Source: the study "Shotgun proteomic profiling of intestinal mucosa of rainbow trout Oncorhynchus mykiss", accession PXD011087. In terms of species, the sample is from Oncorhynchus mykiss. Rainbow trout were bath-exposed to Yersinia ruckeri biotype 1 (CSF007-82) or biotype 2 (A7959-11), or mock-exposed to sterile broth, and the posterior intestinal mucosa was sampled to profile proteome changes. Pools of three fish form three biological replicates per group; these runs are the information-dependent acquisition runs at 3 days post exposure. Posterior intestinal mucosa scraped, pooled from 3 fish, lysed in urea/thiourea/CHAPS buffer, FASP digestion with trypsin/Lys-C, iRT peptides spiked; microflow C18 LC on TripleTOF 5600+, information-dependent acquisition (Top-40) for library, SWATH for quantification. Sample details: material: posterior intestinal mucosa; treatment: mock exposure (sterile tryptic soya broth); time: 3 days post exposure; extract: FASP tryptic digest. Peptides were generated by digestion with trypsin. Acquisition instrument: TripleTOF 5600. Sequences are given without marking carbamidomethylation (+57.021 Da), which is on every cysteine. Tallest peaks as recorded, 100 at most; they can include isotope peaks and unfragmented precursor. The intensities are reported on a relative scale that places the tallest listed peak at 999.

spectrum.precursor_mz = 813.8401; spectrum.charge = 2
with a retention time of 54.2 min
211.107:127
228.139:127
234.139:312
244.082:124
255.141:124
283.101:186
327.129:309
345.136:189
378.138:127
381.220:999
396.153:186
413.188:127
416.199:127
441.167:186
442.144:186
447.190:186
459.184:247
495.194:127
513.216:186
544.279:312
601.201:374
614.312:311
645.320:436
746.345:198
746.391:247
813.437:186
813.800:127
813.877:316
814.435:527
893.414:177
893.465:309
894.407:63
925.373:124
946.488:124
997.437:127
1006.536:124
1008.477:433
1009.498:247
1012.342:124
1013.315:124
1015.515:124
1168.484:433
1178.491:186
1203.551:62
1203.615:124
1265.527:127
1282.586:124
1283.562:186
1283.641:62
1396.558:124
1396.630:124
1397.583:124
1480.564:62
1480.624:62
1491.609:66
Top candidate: ETNNCDFTTYFSK
How sure: 99%
Formula: C70H99N17O26S
Error: -0.7 ppm
Intensity explained: 38%
Cleavages seen: 8 of 12
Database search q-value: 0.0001
Order not fixed by the main ion series: E1-T2, D6-T8, F11-S12
Peak assignments: b_3-H2O 327.129 | b_3 345.136 | y_3 381.220 | b_4-H2O 441.167 | b_4 459.184 | y_4 544.279 | b_5-H2O 601.201 | y_5 645.320 | y_8 1008.477 | y_9 1168.484 | y_10-NH3 1265.527 | y_11 1396.558 | b_12 1480.564 | y_12-NH3 1480.624